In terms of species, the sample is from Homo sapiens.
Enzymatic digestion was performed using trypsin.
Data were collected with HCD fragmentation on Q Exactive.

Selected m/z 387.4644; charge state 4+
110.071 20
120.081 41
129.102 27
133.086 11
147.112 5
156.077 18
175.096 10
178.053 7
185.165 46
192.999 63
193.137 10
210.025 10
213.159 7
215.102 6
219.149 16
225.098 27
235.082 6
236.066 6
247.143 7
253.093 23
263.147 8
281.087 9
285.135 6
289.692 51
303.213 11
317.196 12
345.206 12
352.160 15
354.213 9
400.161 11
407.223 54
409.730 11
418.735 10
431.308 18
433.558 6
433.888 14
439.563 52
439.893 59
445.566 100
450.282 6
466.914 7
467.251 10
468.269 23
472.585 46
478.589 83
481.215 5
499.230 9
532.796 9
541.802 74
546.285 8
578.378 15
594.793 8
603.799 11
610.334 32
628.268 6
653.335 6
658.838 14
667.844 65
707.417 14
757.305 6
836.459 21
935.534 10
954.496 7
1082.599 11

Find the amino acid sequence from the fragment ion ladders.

The neutral mass of the precursor (m/z 387.4644, 4+) is 1545.828 Da.

y ladder (C-terminus first), start = water + proton (19.018):
y1 147.112: +128.094 = K
y2 303.213: +156.101 = R
y3 431.308: +128.095 = K
y4 578.378: +147.070 = F
y5 707.417: +129.039 = E
y6 836.459: +129.042 = E
y7 935.534: +99.075 = V
y8 1082.599: +147.065 = F
Last y ion to whole peptide (MH+): 464.24 = a gap, left open

From these steps alone: [gap 464.24]FVEEFKRK.

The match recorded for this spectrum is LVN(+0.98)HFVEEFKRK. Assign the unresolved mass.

464.24 = LVN(+0.98)H (calculated 464.238)
Peptide mass: 1545.830 Da (calculated).

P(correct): 98%
Ion assignments:
110.071,Imm-H
120.081,Imm-F
129.102,y1-H2O
147.112,y1
185.165,a2
213.159,b2
215.102,internal VN(+0.98)
219.149,internal FV-CO
225.098,internal N(+0.98)H-CO
247.143,internal FV
253.093,internal N(+0.98)H
285.135,internal HF
289.692,y4^2+
303.213,y2
345.206,y5-H2O^2+
352.160,internal VN(+0.98)H
354.213,y5^2+
400.161,internal N(+0.98)HF
407.223,y9^3+
409.730,y6-H2O^2+
418.735,y6^2+
431.308,y3
445.566,y10^3+
468.269,y7^2+
478.589,y11^3+
499.230,internal VN(+0.98)HF
532.796,y8-H2O^2+
541.802,y8^2+
578.378,y4
610.334,y9^2+
658.838,y10-H2O^2+
667.844,y10^2+
707.417,y5
836.459,y6
935.534,y7
1082.599,y8